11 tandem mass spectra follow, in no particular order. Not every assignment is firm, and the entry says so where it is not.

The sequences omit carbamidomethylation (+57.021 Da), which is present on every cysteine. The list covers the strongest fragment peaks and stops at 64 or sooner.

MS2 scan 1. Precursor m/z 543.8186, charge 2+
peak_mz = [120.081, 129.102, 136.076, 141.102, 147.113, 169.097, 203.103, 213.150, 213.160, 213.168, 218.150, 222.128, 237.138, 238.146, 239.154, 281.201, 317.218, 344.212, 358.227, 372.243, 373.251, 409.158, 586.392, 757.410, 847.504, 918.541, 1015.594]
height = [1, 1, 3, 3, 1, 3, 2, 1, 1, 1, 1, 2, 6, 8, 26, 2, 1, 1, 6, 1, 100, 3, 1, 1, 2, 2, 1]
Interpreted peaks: 147.113: y1 | 218.150: y2 | 317.218: y3 | 586.392: y6 | 847.504: y8 | 918.541: y9 | 1015.594: y10 | 169.097: b2 | 129.102: y1-18 | 141.102: a2 | 120.081: immonium F
Best match: APANFGVIVAK [40%] / something unlisted [60%]

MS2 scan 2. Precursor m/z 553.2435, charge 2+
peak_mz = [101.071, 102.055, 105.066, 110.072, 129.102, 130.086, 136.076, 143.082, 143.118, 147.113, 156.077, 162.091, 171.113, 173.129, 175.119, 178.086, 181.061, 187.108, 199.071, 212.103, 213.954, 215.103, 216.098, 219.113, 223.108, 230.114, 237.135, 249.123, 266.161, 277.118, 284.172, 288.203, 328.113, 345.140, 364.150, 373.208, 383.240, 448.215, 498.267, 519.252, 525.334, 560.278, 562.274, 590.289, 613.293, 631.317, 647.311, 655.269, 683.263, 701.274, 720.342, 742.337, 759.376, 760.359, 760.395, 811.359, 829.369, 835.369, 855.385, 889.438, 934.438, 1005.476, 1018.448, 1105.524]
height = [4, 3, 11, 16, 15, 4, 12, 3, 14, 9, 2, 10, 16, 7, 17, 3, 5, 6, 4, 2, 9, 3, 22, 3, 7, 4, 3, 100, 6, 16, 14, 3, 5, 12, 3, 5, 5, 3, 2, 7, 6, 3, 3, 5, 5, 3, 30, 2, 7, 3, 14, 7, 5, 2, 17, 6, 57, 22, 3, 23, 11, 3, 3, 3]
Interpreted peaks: 147.113: y1 | 284.172: y2 | 383.240: y3 | 498.267: y4 | 613.293: y5 | 742.337: y6 | 829.369: y7 | 277.118: b2 | 364.150: b3 | 129.102: y1-18 | 130.086: y1-17 | 266.161: y2-18 | 811.359: y7-18 | 249.123: a2 | 187.108: internal-DV-28 | 215.103: internal-DV | 237.135: internal-VH | 102.055: immonium E | 110.072: immonium H | 136.076: immonium Y
Best match: (+26)-SYSEDDVHK [45%] / something unlisted [55%]

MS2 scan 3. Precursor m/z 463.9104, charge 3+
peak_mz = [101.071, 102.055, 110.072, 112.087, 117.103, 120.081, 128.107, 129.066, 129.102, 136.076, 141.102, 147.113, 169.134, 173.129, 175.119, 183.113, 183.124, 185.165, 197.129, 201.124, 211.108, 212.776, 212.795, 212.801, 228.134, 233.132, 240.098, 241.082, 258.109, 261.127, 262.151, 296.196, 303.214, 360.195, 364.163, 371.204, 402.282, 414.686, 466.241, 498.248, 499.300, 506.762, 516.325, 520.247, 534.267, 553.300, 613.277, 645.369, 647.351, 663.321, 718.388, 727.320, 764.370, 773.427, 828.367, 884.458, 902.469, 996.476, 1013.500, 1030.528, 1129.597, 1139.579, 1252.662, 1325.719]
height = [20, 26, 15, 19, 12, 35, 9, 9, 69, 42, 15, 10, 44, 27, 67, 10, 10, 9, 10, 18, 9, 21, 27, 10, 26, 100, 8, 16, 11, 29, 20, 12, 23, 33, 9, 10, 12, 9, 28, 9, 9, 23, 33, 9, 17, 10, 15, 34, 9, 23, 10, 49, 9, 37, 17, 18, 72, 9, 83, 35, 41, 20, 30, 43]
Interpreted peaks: 175.119: y1 | 303.214: y2 | 402.282: y3 | 516.325: y4 | 645.369: y5 | 773.427: y6 | 902.469: y7 | 1030.528: y8 | 1129.597: y9 | 261.127: b2 | 360.195: b3 | 499.300: y4-17 | 884.458: y7-18 | 1013.500: y8-17 | 506.762: y8-18(2+) | 197.129: b2-64 | 296.196: b3-64 | 553.300: b5-64 | 233.132: a2 | 228.134: internal-VQ | 240.098: internal-QE-18 | 258.109: internal-QE | 101.071: immonium Q | 102.055: immonium E | 112.087: immonium R-17
Best match: M(ox)LVQEQENVKR [99%]
Modified residues: oxidation on M1
Molecular formula: C57H100N18O20S
Bonds covered: 9 of 10
Order not shown by the fragments: M1-L2

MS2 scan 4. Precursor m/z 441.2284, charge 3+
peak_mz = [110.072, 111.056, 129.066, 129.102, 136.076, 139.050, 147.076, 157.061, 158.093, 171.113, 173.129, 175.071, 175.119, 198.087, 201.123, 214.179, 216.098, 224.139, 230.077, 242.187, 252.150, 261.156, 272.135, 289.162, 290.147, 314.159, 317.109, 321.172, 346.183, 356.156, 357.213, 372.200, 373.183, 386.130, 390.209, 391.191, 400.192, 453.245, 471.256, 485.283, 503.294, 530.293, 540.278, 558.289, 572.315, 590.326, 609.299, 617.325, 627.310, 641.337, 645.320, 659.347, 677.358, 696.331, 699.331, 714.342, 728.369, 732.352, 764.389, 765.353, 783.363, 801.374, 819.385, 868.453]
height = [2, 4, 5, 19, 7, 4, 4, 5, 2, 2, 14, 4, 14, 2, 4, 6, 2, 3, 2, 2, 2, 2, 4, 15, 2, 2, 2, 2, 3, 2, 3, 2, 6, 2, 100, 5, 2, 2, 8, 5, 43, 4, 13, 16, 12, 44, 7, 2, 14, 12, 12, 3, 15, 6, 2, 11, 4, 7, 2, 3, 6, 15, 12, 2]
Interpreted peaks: 175.119: y1 | 289.162: y2 | 390.209: y3 | 503.294: y4 | 252.150: y4(2+) | 590.326: y5 | 677.358: y6 | 764.389: y7 | 242.187: b2 | 357.213: b3 | 471.256: b5 | 558.289: b6 | 645.320: b7 | 732.352: b8 | 819.385: b9 | 158.093: y1-17 | 272.135: y2-17 | 372.200: y3-18 | 373.183: y3-17 | 485.283: y4-18 | 572.315: y5-18 | 659.347: y6-18 | 453.245: b5-18 | 540.278: b6-18 | 627.310: b7-18 | 314.159: b7-18(2+) | 714.342: b8-18 | 801.374: b9-18 | 530.293: a6 | 617.325: a7 | 147.076: internal-SS-28 | 157.061: internal-SS-18 | 173.129: internal-SL-28 | 175.071: internal-SS | 198.087: internal-TN-18 | 201.123: internal-SL | 216.098: internal-TN | 230.077: internal-DGG | 317.109: internal-DGGS
Best match: KLDGGSSSSLTNR [75%] / something unlisted [25%]

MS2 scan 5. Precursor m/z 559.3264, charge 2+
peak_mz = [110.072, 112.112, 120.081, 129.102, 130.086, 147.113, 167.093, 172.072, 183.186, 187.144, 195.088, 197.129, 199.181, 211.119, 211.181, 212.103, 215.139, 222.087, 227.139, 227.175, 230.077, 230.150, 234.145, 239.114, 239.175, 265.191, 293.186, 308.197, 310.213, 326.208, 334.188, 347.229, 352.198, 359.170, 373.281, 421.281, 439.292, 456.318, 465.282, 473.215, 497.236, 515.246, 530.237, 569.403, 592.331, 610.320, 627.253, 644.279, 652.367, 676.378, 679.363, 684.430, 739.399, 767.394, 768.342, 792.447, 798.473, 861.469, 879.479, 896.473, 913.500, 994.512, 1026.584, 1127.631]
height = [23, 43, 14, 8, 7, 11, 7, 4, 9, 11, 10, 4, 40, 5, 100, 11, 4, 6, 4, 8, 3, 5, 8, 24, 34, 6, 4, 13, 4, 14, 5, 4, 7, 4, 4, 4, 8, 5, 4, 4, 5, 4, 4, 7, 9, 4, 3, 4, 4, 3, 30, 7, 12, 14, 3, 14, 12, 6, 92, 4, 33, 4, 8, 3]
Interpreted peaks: 147.113: y1 | 234.145: y2 | 347.229: y3 | 592.331: y6 | 679.363: y7 | 792.447: y8 | 879.479: y9 | 239.175: b2 | 326.208: b3 | 439.292: b4 | 129.102: y1-18 | 130.086: y1-17 | 861.469: y9-18 | 308.197: b3-18 | 421.281: b4-18 | 652.367: b7-18 | 211.181: a2 | 187.144: internal-TI-28 | 197.129: internal-TI-18 | 215.139: internal-TI
Best match: (+26)-VLSISGSTISK [80%] / something unlisted [20%]

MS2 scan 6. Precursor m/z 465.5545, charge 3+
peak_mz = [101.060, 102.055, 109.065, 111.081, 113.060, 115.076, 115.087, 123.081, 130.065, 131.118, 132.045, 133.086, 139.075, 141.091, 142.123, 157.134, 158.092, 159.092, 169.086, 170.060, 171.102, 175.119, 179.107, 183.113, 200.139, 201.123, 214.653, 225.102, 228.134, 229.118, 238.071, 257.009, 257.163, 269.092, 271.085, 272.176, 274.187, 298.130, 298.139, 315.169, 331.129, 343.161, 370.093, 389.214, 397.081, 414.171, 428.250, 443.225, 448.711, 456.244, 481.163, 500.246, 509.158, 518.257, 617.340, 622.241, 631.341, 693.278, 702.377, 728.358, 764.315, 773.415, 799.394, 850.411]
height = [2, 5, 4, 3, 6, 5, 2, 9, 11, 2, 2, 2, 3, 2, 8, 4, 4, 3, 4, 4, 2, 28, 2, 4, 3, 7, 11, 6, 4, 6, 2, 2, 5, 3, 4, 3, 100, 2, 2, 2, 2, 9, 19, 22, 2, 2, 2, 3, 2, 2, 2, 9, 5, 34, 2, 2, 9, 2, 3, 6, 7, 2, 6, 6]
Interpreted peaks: no ion series assigned
Best match: unknown

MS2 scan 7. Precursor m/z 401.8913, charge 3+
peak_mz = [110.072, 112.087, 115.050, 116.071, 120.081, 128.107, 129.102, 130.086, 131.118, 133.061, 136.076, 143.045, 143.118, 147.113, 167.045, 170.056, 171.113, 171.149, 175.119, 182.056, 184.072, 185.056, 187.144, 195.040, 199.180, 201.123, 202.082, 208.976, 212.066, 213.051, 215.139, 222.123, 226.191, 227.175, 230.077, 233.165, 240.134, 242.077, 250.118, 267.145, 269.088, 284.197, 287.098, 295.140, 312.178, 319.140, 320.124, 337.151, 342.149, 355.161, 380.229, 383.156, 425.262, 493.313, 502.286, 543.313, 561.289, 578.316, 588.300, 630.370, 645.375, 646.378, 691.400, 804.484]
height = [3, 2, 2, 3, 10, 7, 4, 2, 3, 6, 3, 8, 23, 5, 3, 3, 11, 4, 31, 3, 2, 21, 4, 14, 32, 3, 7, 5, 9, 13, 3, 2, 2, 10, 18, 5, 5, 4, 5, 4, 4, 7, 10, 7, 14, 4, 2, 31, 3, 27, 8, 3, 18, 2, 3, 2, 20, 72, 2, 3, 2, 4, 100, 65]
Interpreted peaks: 175.119: y1 | 312.178: y2 | 425.262: y3 | 578.316: y4 | 691.400: y5 | 804.484: y6 | 230.077: b2 | 287.098: b3 | 561.289: y4-17 | 212.066: b2-18 | 213.051: b2-17 | 269.088: b3-18 | 383.156: b4-17 | 202.082: a2 | 143.118: internal-GL-28 | 171.113: internal-GL | 199.180: internal-LL-28 | 227.175: internal-LL | 267.145: internal-LH(ox) | 284.197: internal-GLL | 380.229: internal-LLH(ox) | 493.313: internal-LLLH(ox) | 110.072: immonium H | 112.087: immonium R-17
Best match: DNGLLLH(ox)IHR [90%]
Modified residues: oxidation on H7
Molecular formula: C52H86N18O15
Bonds covered: 8 of 9
Order not shown by the fragments: D1-N2

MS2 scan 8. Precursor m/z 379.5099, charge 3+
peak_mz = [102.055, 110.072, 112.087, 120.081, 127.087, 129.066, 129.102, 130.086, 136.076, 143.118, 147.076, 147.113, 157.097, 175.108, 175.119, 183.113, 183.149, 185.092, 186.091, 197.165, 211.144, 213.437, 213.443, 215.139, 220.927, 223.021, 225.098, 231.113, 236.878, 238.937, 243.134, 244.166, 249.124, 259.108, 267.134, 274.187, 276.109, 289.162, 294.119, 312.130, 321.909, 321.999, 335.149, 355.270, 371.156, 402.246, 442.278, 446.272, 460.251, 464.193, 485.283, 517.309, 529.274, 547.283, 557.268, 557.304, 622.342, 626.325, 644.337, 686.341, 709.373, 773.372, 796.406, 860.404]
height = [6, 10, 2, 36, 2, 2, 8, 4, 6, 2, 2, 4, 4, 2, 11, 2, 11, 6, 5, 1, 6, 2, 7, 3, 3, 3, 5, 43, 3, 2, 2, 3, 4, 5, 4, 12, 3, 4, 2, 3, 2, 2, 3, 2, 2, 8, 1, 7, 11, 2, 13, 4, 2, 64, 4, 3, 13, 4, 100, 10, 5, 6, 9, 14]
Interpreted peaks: 175.119: y1 | 289.162: y2 | 402.246: y3 | 686.341: y5 | 773.372: y6 | 860.404: y7 | 485.283: y4-64 | 622.342: y5-64 | 709.373: y6-64 | 796.406: y7-64 | 259.108: b2-18 | 102.055: a1 | 249.124: a2 | 294.119: internal-SSH-18 | 312.130: internal-SSH | 110.072: immonium H | 112.087: immonium R-17 | 120.081: immonium F
Best match: EFSSHM(ox)LNR [80%] / EFSSH(ox)MLNR [5%] / something unlisted [15%]

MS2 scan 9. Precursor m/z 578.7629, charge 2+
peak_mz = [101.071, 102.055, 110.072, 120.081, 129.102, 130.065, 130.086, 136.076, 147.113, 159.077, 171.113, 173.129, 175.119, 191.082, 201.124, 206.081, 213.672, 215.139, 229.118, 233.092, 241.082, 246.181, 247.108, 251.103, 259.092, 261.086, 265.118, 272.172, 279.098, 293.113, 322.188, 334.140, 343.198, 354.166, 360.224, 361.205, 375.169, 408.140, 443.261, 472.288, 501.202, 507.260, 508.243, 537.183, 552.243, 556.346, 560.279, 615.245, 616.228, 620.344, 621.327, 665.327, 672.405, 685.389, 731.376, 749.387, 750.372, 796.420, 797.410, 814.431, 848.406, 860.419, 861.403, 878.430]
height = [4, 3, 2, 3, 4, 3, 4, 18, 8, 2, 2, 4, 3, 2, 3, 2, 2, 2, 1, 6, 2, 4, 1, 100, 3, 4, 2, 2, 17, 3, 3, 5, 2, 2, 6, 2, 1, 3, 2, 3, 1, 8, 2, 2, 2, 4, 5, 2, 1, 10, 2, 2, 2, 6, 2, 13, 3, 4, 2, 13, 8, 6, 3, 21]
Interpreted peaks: 147.113: y1 | 246.181: y2 | 360.224: y3 | 507.260: y4 | 620.344: y5 | 749.387: y6 | 878.430: y7 | 279.098: b2 | 408.140: b3 | 537.183: b4 | 129.102: y1-18 | 130.086: y1-17 | 343.198: y3-17 | 443.261: y4-64 | 556.346: y5-64 | 685.389: y6-64 | 731.376: y6-18 | 814.431: y7-64 | 860.419: y7-18 | 861.403: y7-17 | 261.086: b2-18 | 251.103: a2 | 241.082: internal-Q(deam)E-18 | 259.092: internal-Q(deam)E | 265.118: internal-YQ(deam)-28 | 293.113: internal-YQ(deam) | 375.169: internal-LM(ox)N | 102.055: immonium E | 136.076: immonium Y
Best match: DYQ(deam)ELM(ox)NVK [99%]
Modified residues: deamidation on Q3 and oxidation on M6
Molecular formula: C49H77N11O19S
Bonds covered: 7 of 8
Order not shown by the fragments: D1-Y2

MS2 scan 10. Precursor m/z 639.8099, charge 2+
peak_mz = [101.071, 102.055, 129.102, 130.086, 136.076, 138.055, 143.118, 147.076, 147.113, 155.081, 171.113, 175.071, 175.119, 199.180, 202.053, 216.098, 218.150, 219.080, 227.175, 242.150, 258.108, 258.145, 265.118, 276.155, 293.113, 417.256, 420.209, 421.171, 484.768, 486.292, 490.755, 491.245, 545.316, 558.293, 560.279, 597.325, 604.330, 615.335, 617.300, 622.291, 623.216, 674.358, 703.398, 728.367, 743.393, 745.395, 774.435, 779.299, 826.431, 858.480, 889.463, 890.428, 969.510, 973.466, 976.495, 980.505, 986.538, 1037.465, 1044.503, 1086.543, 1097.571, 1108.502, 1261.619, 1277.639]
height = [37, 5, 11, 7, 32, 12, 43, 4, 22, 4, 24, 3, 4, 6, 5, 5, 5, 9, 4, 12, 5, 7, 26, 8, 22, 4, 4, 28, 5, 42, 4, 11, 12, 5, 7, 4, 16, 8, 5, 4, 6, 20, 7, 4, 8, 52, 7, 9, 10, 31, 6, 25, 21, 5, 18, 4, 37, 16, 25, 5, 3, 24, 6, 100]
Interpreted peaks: 147.113: y1 | 218.150: y2 | 420.209: y4 | 491.245: y5 | 604.330: y6 | 703.398: y7 | 774.435: y8 | 889.463: y9 | 976.495: y10 | 175.071: b2 | 129.102: y1-18 | 130.086: y1-17 | 1086.543: y11-18 | 147.076: a2 | 101.071: immonium Q
Best match: SSQSDAVIASDAK [90%]
Modified residues: none
Molecular formula: C51H87N15O23
Bonds covered: 10 of 12
Order not shown by the fragments: S10-D11

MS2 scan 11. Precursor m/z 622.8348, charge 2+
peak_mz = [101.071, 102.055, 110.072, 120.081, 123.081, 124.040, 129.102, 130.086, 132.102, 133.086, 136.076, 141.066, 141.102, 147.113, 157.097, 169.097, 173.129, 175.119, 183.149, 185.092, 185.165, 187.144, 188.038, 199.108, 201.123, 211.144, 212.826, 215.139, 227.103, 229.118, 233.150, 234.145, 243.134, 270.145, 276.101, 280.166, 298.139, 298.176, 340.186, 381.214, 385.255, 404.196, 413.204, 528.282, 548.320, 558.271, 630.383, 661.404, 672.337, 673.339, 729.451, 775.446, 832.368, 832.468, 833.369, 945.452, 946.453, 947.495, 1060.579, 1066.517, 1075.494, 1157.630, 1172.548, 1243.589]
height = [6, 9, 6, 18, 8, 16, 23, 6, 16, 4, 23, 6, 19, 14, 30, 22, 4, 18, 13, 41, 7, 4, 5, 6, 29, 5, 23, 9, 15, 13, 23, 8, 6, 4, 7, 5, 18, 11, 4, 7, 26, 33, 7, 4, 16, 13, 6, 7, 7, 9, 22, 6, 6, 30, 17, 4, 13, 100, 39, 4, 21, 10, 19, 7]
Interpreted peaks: 175.119: y1 | 385.255: y3 | 548.320: y4 | 661.404: y5 | 775.446: y6 | 832.468: y7 | 947.495: y8 | 1060.579: y9 | 1157.630: y10 | 185.092: b2 | 298.176: b3 | 413.204: b4 | 280.166: b3-18 | 157.097: a2 | 136.076: immonium Y
Best match: SPLN(deam)GNLYPLR [99%]
Modified residues: deamidation on N4
Molecular formula: C56H89N15O17
Bonds covered: 9 of 10
Order not shown by the fragments: P9-L10

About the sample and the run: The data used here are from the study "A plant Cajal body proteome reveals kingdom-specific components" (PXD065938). The sample was obtained from Nicotiana benthamiana. The enzyme used for digestion was trypsin. Fragments with a clear isotope pattern were recalculated as singly charged ions.